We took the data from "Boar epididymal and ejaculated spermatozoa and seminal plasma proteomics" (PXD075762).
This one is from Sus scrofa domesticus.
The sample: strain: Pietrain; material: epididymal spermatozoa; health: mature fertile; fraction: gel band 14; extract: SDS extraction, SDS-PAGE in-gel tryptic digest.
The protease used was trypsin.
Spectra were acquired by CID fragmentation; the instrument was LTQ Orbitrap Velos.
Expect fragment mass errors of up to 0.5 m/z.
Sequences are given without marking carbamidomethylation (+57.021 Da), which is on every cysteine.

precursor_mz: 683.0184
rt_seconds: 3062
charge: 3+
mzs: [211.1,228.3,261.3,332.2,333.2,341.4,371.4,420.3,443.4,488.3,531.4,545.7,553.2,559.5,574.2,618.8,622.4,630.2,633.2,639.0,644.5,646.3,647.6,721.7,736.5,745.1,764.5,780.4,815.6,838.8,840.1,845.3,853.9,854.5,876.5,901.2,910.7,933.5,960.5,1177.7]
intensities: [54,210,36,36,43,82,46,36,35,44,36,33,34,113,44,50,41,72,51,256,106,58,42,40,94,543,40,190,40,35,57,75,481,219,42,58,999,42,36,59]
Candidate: VQIFAPDVPQMHVVDHSK
Certainty: 85%
Not ruled out: VQIFAPDVPQM[Oxidation]HVVDHAK - 5%
Another sequence also explains some of the peaks.
PTMs: none | Monoisotopic mass: 2046.0357 Da | Explained intensity: 69% | Bond coverage: 7 of 17 | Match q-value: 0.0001 | Measured neutral mass: 2046.033 Da | Order not shown by the fragments: V1-Q2, P6-D7, P9-D15, H16-K18
Identified fragments (best match): {"910.7": "y16^2", "745.1": "y13^2", "853.9": "y15^2", "639.0": "y11^2", "228.3": "b2", "780.4": "y14^2", "559.5": "b5", "644.5": "y17-18^3 or y17-17^3", "341.4": "b3", "1177.7": "y10", "371.4": "y3", "488.3": "b4", "531.4": "a5"}